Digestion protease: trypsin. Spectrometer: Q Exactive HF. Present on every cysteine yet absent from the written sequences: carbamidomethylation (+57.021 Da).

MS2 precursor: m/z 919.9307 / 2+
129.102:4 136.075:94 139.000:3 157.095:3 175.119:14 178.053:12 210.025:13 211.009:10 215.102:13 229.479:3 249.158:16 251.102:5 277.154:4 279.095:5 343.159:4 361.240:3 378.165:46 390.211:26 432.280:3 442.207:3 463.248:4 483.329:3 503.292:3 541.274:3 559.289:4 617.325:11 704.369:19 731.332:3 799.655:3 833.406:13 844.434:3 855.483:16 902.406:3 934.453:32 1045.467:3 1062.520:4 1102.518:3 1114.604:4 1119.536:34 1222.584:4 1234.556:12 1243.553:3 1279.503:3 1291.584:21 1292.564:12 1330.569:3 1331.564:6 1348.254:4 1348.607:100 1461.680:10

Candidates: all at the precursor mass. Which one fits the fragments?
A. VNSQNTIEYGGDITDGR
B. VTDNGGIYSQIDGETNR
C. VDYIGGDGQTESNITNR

C, VDYIGGDGQTESNITNR. The matched b and y ions number 1 for A, 2 for B and 15 for C.

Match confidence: very strong, 99%
Peak identities: imm(Y) at 136.075 | y1 at 175.119 | b2 at 215.102 | YI-CO internal at 249.158 | DY-CO internal at 251.102 | YI internal at 277.154 | DY internal at 279.095 | IGGD internal at 343.159 | b3 at 378.165 | y3 at 390.211 | y4 at 503.292 | y5 at 617.325 | y6 at 704.369 | y7 at 833.406 | y8 at 934.453 | y9 at 1062.520 | y10-NH3 at 1102.518 | y10 at 1119.536 | y11 at 1234.556 | y12 at 1291.584 | y13-NH3 at 1331.564 | y13 at 1348.607 | y14 at 1461.680